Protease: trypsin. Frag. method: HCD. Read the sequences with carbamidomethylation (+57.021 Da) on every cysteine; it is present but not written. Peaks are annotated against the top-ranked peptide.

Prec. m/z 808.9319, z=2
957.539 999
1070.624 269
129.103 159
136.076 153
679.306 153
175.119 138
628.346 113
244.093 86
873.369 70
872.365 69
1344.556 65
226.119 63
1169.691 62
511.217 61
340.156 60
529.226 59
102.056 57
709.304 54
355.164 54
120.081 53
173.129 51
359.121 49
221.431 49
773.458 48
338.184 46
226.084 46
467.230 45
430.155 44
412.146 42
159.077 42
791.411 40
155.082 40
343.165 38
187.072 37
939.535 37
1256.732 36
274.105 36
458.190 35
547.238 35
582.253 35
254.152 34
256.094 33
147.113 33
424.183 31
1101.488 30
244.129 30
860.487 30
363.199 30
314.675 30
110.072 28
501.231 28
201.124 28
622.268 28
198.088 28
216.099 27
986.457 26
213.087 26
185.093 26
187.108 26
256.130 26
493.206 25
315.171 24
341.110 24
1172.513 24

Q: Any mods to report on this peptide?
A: No, there is none to report.

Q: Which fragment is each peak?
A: 159.08 [a2+] | 173.13 [internal LS-CO] | 175.12 [y1+] | 185.09 [internal PS] | 187.07 [b2+] | 187.11 [internal SV] | 201.12 [internal LS] | 256.09 [b3-H2O+] | 274.11 [b3+] | 363.20 [y3+] | 430.16 [b5-H2O+] | 529.23 [b6-H2O+] | 547.24 [b6+] | 773.46 [y7+] | 860.49 [y8+] | 939.54 [y9-H2O+] | 957.54 [y9+] | 1070.62 [y10+] | 1169.69 [y11+] | 1256.73 [y12+]

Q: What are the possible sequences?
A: {"ADSSSVLPSPLSISTR": 0.99}

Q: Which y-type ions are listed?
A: y1, y3, y7, y8, y9, y10, y11 and y12.

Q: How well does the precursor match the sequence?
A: Calculation gives m/z 808.9281, hence an error of +4.7 ppm.

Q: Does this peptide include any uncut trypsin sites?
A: None were missed.